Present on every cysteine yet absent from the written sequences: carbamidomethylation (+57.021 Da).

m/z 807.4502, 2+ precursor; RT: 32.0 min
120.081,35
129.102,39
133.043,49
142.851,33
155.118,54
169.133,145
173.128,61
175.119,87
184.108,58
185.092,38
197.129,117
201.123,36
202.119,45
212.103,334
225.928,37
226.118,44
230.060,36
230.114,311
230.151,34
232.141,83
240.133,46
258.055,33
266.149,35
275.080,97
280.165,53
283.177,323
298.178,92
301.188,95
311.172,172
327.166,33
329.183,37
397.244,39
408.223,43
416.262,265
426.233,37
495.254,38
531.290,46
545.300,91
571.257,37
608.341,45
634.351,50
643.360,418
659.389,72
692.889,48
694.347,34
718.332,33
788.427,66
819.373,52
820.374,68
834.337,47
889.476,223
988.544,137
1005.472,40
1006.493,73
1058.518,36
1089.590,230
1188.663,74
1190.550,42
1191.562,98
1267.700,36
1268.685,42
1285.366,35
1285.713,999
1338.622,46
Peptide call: AGTVPVTVTEKDGALR
Probability correct: 99%
Modifications: none
Theoretical neutral mass: 1612.8784 Da
Cleavages seen: 11 of 15
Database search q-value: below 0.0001
Precursor neutral mass: 1612.886 Da
Fragment matches: int. VP-CO (169.133) | int. TV-CO (173.128) | y1 (175.119) | int. VP (197.129) | int. TV (201.123) | a3 (202.119) | b3-H2O (212.103) | b3 (230.114) | int. TVP-H2O (280.165) | int. TVP (298.178) | a4 (301.188) | b4-H2O (311.172) | b4 (329.183) | int. TVPV (397.244) | b5-H2O (408.223) | y4 (416.262) | b5 (426.233) | y5 (531.290) | y10(2+) (545.300) | b7-H2O (608.341) | y12-H2O(2+) (634.351) | y12(2+) (643.360) | y6 (659.389) | y13(2+) (692.889) | y7 (788.427) | y8 (889.476) | y9 (988.544) | y10 (1089.590) | y11 (1188.663) | y12-H2O (1267.700) | y12-NH3 (1268.685) | y12 (1285.713)

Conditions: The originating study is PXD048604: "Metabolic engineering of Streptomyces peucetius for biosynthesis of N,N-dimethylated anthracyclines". Sample: Streptomyces peucetius subsp. caesius. The sample was digested using trypsin. MS instrument: Q Exactive HF | fragmentation: HCD.